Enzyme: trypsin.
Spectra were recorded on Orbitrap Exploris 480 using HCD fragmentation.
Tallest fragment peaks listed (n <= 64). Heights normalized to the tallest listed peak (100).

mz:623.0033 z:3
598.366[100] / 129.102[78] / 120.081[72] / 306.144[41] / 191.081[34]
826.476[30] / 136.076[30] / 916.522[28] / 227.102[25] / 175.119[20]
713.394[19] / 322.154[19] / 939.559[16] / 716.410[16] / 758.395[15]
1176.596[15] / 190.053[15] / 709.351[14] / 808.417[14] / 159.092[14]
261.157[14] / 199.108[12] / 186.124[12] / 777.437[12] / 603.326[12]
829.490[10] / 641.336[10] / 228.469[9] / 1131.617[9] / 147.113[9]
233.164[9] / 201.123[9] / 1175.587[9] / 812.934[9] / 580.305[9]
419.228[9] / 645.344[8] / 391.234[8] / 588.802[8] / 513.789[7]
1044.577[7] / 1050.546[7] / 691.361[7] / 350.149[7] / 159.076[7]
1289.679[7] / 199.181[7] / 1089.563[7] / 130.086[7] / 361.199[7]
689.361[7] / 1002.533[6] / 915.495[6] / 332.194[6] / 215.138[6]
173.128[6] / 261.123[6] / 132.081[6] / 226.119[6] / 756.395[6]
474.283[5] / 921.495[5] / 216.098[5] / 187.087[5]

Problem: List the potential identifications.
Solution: GKQDFLKEIVETFANK
Confidence: near certain, 99%

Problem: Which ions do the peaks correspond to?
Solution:
- 120.081: imm(F)
- 129.102: y1-H2O
- 130.086: y1-NH3
- 147.113: y1
- 186.124: b2
- 261.157: y2
- 332.194: y3
- 580.305: y5
- 689.361: b6
- 709.351: y6
- 808.417: y7
- 921.495: y8
- 1050.546: y9

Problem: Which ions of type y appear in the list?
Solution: y1, y2, y3, y5, y6, y7, y8 and y9.

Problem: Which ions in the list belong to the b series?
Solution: b2 and b6.